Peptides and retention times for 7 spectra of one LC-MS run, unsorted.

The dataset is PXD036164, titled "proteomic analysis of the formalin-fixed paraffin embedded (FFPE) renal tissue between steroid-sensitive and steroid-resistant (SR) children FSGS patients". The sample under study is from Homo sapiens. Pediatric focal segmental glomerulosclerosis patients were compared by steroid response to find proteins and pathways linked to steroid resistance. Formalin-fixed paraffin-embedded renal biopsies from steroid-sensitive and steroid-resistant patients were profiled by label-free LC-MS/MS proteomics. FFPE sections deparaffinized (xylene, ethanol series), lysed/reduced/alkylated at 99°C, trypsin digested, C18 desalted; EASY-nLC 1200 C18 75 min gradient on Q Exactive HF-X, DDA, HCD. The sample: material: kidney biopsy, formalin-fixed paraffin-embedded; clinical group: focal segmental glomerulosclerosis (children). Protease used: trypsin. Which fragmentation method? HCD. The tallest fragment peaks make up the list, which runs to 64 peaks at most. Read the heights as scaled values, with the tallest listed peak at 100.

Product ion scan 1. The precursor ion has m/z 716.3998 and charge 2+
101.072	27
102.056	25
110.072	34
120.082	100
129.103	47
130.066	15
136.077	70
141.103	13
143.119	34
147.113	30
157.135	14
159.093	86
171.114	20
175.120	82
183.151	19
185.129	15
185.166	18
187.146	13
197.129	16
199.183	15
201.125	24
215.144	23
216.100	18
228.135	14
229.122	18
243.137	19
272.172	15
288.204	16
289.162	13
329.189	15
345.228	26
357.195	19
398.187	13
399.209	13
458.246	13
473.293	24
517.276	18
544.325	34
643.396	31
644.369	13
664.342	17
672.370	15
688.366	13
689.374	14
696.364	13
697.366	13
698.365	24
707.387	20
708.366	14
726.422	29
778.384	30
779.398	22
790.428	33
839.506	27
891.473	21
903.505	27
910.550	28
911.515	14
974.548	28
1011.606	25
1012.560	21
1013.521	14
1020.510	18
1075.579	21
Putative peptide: LGWTALM(+15.99)VAAINR - secure
Peak assignments:
175.120: y1+
289.162: y2+
473.293: y4+
544.325: y5+
643.396: y6+
790.428: y7+
903.505: y8+
974.548: y9+
1075.579: y10+
171.114: b2+
357.195: b3+
458.246: b4+
910.550: y9-CH4SO+
1011.606: y10-CH4SO+
143.119: a2+
707.387: precursor-H2O++
159.093: W immonium
Eluted at 47.3 min

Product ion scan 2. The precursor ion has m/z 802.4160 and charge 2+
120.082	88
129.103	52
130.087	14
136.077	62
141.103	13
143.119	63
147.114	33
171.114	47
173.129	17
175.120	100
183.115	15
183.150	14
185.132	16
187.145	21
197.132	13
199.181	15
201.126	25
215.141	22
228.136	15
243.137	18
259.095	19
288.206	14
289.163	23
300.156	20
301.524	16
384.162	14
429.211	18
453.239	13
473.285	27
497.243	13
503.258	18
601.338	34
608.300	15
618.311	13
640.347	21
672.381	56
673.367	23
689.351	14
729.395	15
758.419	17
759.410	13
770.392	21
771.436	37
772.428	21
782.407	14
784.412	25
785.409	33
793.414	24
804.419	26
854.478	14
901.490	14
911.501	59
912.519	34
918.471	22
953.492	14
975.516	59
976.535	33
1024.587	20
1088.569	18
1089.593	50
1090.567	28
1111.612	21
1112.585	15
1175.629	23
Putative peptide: GLEESLGM(+15.99)VAQALNR - secure
Peak assignments:
175.120: y1+
289.163: y2+
473.285: y4+
601.338: y5+
672.381: y6+
771.436: y7+
918.471: y8+
975.516: y9+
1088.569: y10+
1175.629: y11+
171.114: b2+
300.156: b3+
1024.587: y10-CH4SO+
143.119: a2+
793.414: precursor-H2O++
Eluted at 47.8 min

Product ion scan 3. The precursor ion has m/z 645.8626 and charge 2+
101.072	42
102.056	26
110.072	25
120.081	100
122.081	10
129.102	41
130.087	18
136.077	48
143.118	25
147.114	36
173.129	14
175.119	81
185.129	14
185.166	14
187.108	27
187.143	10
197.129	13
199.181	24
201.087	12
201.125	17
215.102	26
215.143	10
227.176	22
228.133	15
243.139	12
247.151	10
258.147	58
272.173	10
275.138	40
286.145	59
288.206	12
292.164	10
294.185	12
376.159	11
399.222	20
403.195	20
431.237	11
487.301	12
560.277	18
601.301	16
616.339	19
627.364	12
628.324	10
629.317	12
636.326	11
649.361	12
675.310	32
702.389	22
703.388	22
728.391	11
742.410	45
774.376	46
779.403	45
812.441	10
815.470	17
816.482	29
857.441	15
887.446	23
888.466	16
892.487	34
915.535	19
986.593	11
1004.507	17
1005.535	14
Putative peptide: DVALLYEALQR - secure
Peak assignments:
175.119: y1+
487.301: y4+
616.339: y5+
779.403: y6+
892.487: y7+
215.102: b2+
399.222: b4+
857.441: b8-H2O+
187.108: a2+
258.147: a3+
101.072: Q immonium
102.056: E immonium
136.077: Y immonium
Eluted at 52.2 min

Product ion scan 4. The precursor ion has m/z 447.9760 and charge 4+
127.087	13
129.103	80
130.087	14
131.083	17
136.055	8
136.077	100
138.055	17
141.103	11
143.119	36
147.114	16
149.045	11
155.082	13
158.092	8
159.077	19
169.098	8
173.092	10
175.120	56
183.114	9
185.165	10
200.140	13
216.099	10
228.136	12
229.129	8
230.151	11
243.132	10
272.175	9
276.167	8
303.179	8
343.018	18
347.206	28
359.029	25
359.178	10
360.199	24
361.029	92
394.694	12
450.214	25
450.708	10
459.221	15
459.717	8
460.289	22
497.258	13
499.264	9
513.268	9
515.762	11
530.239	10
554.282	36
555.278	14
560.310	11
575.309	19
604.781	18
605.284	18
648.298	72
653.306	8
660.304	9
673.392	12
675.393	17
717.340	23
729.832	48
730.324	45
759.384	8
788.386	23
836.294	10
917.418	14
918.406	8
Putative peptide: TKPADM(+15.99)VIEAYGHGQR - secure
Peak assignments:
175.120: y1+
303.179: y2+
360.199: y3+
497.258: y4+
554.282: y5+
717.340: y6+
359.178: y6++
788.386: y7+
394.694: y7++
917.418: y8+
459.221: y8++
515.762: y9++
230.151: b2+
513.268: b5+
660.304: b6+
759.384: b7+
158.092: y1-NH3+
450.214: y8-H2O++
450.708: y8-NH3++
136.077: Y immonium
Eluted at 17.4 min

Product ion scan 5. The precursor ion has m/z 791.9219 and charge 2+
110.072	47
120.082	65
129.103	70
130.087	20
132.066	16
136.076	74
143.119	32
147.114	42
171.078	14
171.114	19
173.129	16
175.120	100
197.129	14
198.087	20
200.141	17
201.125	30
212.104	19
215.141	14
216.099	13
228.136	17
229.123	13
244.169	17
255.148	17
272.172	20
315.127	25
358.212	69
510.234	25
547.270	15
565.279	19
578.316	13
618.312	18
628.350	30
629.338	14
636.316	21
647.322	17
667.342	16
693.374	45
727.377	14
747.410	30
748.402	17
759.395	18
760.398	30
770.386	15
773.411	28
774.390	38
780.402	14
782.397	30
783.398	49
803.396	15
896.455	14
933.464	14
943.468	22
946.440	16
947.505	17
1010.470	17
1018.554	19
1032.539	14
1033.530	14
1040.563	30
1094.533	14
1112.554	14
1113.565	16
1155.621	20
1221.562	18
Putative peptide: EANIHAFIESLPNK - secure
Peak assignments:
147.114: y1+
358.212: y3+
1018.554: y9+
1155.621: y10+
578.316: y10++
315.127: b3+
565.279: b5+
636.316: b6+
896.455: b8+
1112.554: b10+
129.103: y1-H2O+
130.087: y1-NH3+
547.270: b5-H2O+
618.312: b6-H2O+
1094.533: b10-H2O+
783.398: precursor-NH3++
110.072: H immonium
120.082: F immonium
1113.565: b10+ isotope
Eluted at 32.8 min

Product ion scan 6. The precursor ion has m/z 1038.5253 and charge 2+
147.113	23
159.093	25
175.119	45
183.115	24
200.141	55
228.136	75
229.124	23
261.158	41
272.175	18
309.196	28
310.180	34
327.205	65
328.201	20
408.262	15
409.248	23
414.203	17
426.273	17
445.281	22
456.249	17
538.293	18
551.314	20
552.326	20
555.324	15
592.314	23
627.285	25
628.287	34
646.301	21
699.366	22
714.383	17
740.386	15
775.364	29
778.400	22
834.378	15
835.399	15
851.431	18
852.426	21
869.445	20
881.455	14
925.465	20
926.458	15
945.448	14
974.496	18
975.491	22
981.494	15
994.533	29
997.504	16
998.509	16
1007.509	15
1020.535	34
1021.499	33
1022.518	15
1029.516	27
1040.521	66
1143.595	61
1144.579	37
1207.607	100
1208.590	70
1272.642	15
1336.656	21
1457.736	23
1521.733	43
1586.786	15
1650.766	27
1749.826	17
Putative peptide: QVVVEGQEPANFWM(+15.99)ALGGK - secure
Peak assignments:
147.113: y1+
261.158: y3+
445.281: y5+
592.314: y6+
778.400: y7+
925.465: y8+
1207.607: y11+
1336.656: y12+
1521.733: y14+
1650.766: y15+
1749.826: y16+
974.496: y18++
228.136: b2+
327.205: b3+
426.273: b4+
555.324: b5+
740.386: b7+
869.445: b8+
1272.642: y12-CH4SO+
1457.736: y14-CH4SO+
309.196: b3-H2O+
310.180: b3-NH3+
408.262: b4-H2O+
409.248: b4-NH3+
538.293: b5-NH3+
851.431: b8-H2O+
852.426: b8-NH3+
200.141: a2+
1029.516: precursor-H2O++
414.203: internal VEGQ
159.093: W immonium
Eluted at 50.5 min

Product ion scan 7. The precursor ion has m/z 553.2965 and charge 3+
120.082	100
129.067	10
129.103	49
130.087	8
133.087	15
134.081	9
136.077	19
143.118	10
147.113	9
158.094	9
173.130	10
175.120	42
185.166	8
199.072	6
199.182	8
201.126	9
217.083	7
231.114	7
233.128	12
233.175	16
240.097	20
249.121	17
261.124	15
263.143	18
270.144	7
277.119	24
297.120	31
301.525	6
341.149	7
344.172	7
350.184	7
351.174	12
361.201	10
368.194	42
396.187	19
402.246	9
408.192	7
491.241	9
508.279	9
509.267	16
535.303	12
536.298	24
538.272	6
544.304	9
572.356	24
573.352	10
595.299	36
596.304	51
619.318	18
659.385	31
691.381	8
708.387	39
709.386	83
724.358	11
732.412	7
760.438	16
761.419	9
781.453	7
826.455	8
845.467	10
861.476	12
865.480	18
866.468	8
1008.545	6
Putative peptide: FEIPYFTTSGIQVR - secure
Peak assignments:
175.120: y1+
402.246: y3+
572.356: y5+
659.385: y6+
760.438: y7+
861.476: y8+
1008.545: y9+
691.381: y12++
277.119: b2+
158.094: y1-NH3+
249.121: a2+
408.192: internal PYF
120.082: F immonium
136.077: Y immonium
Eluted at 59.6 min